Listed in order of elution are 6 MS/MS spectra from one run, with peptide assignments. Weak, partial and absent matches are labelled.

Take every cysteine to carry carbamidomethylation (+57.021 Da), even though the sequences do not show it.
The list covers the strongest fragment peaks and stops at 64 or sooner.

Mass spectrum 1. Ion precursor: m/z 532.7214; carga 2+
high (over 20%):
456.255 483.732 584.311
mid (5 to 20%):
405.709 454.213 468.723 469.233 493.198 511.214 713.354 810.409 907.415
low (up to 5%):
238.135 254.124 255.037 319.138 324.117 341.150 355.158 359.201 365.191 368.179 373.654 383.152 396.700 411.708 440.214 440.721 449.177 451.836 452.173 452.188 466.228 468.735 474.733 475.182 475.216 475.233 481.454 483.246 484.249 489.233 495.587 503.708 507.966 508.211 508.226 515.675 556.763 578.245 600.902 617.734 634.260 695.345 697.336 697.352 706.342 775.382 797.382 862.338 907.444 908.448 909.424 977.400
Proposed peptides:
1) SS[+79.9663]PEQPRPS 95%
2) S[+79.9663]SPEQPRPS 5%
Positional isomers that this scan does not fully resolve.
Bond coverage: 7 of 8 | Protein: Protein PML (PML, P29590) | Observed mass: 1063.428 Da
Fragment ions for the first candidate:
255.04: b2
355.16: internal-PEQ
359.20: y3
383.15: b4-H3PO4
396.70: y7-H2O++
405.71: y7++
440.21: y8-H3PO4++
456.26: y4
483.73: prec-H3PO4++
511.21: b5-H3PO4
584.31: y5
695.35: y6-H2O
713.35: y6
810.41: y7
862.34: b7
977.40: y8

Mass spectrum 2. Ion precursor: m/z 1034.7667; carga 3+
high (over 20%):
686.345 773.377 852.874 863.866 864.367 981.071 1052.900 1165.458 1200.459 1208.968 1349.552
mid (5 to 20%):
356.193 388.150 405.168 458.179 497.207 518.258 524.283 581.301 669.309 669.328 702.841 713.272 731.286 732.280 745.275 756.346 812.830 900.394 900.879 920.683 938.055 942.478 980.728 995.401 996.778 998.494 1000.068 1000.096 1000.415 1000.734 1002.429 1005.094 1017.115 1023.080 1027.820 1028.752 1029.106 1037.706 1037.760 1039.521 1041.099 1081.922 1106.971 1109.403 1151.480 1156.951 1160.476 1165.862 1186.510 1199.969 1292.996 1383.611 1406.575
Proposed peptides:
1) EQAEGSEPTSGTEGPEHS[+79.9663]VN[+0.9840]GPASPALNQGS 90%
Bond coverage: 10 of 30 | Protein: Receptor-type tyrosine-protein phosphatase C (PTPRC, P08575) | Observed mass: 3101.278 Da
Fragment ions:
356.19: internal-LNQ
388.15: y4-NH3
405.17: y4
458.18: b4
497.21: b5-H2O
518.26: y5
524.28: internal-PALNQ
581.30: internal-PALNQG
669.33: y7-NH3
686.35: y7
713.27: b7-H2O
731.29: b7
756.35: y8-NH3
773.38: y8
900.39: y18++
995.40: b19++
998.49: y11
1028.75: prec-H2O+++
1029.11: prec-NH3+++
1052.90: b20++
1156.95: b23-NH3++
1165.46: b23++
1186.51: y24++
1199.97: b24-H2O++
1200.46: b24-NH3++
1208.97: b24++
1293.00: b26++
1349.55: b27++
1406.58: b28++

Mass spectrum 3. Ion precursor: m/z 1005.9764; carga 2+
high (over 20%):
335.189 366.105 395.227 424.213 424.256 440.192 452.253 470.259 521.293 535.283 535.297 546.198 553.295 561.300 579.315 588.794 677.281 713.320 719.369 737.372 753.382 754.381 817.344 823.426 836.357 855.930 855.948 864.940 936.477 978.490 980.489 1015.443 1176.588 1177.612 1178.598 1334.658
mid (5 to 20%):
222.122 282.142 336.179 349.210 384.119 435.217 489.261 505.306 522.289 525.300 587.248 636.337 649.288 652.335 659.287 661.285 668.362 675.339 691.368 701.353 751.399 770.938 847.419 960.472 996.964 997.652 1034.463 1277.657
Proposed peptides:
1) PST[+79.9663]PTLGTPTPQTMSVSTK 80%
2) PS[+79.9663]TPTLGTPTPQTMSVSTK 15%
Positional isomers that this scan does not fully resolve.
Protein: Transcription initiation factor TFIID subunit 9 (TAF9, Q16594) | Observed mass: 2009.938 Da
Fragment ions for the first candidate:
335.19: y3
366.11: b3
470.26: internal-PTLGT
521.29: y5
546.20: b5-H2O
579.32: b6-H3PO4
588.79: y11++
636.34: b7-H3PO4
652.34: y6
659.29: b6-H2O
677.28: b6
737.37: b8-H3PO4
753.38: y7
817.34: b8-H2O
823.43: y16++
864.94: y17-H3PO4++
960.47: y9-H2O
978.49: y9
996.96: prec-H2O++
1015.44: b10-H2O
1176.59: y11
1277.66: y12
1334.66: y13

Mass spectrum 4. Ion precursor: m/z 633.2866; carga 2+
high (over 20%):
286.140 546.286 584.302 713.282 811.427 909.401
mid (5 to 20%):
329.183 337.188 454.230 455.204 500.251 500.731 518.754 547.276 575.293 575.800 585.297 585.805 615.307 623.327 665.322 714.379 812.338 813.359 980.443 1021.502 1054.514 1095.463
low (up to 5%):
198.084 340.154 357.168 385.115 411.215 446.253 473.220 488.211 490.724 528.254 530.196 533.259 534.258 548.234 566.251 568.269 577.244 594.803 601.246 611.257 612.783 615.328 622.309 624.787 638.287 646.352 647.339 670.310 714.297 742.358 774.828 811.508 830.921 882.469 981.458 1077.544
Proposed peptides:
1) LGDAPVS[+79.9663]PSSQK 98%
Bond coverage: 6 of 11 | Protein: Telomeric repeat-binding factor 2-interacting protein 1 (TERF2IP, Q9NYB0) | Observed mass: 1264.559 Da
Fragment ions:
286.14: b3
454.23: b5
455.20: y8++
490.72: y9++
546.29: y5
548.23: y10++
584.30: prec-H3PO4++
615.31: y6-H3PO4
622.31: b7-H3PO4
713.28: y6
714.38: y7-H3PO4
811.43: y8-H3PO4
812.34: y7
882.47: y9-H3PO4
909.40: y8
980.44: y9
1021.50: b11-H3PO4
1054.51: y11-H3PO4
1095.46: y10

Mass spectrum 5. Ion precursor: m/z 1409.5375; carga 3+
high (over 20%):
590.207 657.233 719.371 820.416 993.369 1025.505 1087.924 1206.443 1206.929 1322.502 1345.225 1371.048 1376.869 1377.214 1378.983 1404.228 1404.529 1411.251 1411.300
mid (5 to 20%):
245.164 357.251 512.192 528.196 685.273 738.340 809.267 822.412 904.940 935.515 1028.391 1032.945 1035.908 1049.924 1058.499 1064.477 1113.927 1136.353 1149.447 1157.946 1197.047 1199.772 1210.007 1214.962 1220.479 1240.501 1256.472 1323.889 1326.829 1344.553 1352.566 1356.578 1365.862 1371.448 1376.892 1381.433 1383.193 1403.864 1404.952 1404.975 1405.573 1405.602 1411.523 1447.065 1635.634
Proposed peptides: unassigned
Observed mass: 4225.591 Da

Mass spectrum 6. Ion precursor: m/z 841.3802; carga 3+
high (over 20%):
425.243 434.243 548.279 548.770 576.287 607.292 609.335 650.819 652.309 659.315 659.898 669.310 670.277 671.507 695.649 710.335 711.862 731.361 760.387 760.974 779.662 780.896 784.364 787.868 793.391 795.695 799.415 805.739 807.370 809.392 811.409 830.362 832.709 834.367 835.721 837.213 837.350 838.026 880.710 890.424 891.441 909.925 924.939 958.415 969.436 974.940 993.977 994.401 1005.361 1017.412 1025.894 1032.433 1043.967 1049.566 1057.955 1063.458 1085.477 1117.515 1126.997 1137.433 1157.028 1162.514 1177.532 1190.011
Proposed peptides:
1) GNPGLHS[+79.9663]PMLDLDNDTRPSVLGH 55%
Observed mass: 2521.119 Da
Fragment ions:
425.24: y4
548.28: y10++
576.29: b6
609.34: y6
784.36: y21+++
830.36: b16-H3PO4++
835.72: prec-NH3+++
890.42: y16++
924.94: y17-H3PO4++

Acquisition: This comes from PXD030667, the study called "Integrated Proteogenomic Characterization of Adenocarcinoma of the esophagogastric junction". Species: Homo sapiens. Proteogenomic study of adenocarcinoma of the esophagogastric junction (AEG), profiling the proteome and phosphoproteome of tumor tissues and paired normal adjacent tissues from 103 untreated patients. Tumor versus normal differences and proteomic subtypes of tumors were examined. Enzymatic digestion was performed using trypsin. These spectra were measured on autoflex.